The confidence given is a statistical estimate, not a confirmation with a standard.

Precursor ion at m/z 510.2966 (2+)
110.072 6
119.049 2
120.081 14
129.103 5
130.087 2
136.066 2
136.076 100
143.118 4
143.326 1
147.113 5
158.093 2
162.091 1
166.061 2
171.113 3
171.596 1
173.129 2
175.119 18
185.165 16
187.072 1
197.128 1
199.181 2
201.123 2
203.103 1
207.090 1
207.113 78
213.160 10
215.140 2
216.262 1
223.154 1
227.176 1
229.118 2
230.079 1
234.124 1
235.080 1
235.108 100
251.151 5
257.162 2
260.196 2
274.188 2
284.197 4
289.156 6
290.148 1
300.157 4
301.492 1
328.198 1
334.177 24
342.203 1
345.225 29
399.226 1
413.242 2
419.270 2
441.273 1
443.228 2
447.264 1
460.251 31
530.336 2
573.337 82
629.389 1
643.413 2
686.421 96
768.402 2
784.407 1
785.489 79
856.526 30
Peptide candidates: {"YAVLLDAVR": 0.99}
Modified residues: none | Elemental formula: C47H78N12O13 | Explained intensity: 90% | Backbone bonds with an ion: 8 of 8 | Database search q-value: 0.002 | Source protein: Proteasome activator complex subunit 1 (PSME1, A0A8V0XHF1) | Protein positions: 237-245 | Organism: Gallus gallus | Termini: one end was not made by the enzyme | Stretches of unproven order: none
Identified fragments:
m/z 175.119: y1
m/z 274.188: y2
m/z 345.225: y3
m/z 460.251: y4
m/z 573.337: y5
m/z 686.421: y6
m/z 785.489: y7
m/z 856.526: y8
m/z 235.108: b2
m/z 334.177: b3
m/z 447.264: b4
m/z 158.093: y1-NH3
m/z 257.162: y2-NH3
m/z 328.198: y3-NH3
m/z 443.228: y4-NH3
m/z 207.113: a2
m/z 143.118: internal AV-CO
m/z 171.113: internal AV
m/z 185.165: internal VL-CO
m/z 187.072: internal DA
m/z 199.181: internal LL-CO
m/z 201.123: internal LD-CO
m/z 213.160: internal VL
m/z 227.176: internal LL
m/z 229.118: internal LD
m/z 284.197: internal AVL
m/z 300.157: internal LDA
m/z 342.203: internal LLD
m/z 399.226: internal LDAV
m/z 413.242: internal LLDA
m/z 441.273: internal VLLD
m/z 136.076: imm Y

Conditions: The sample: organism: Gallus gallus; fraction: high-pH fraction 7. Cleavage enzyme: trypsin. Peptides were fragmented with HCD and the spectra were recorded on Q Exactive.